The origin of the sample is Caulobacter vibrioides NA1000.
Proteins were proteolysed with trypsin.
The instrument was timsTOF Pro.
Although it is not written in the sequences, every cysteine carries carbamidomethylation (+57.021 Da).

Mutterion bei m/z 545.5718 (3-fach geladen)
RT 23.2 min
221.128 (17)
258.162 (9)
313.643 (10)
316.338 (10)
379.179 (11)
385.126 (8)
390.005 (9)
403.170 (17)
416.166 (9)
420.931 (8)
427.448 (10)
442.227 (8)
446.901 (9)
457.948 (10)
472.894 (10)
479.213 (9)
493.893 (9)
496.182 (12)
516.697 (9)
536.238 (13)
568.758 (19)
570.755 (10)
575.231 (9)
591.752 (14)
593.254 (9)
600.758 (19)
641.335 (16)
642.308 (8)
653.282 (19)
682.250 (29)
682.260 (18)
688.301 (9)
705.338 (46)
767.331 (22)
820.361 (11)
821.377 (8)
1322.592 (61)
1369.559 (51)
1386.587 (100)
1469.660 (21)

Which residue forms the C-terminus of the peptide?
Arginine, symbol R.

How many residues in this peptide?
Residue count: 13.

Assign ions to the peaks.
379.179 (y_3), 705.338 (y_6), 820.361 (y_7), 479.213 (y_8++), 536.238 (y_9++), 600.758 (y_10++), 1386.587 (y_11), 767.331 (y_12++), 641.335 (y_6-CH4SO), 688.301 (y_6-NH3), 568.758 (y_10-CH4SO++), 591.752 (y_10-H2O++), 1322.592 (y_11-CH4SO), 1369.559 (y_11-NH3), 1469.660 (y_12-CH4SO), 221.128 (a_2), 496.182 (internal-ENHD)

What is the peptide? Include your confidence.
TFWENHDPTQGM(+15.99)R 0.99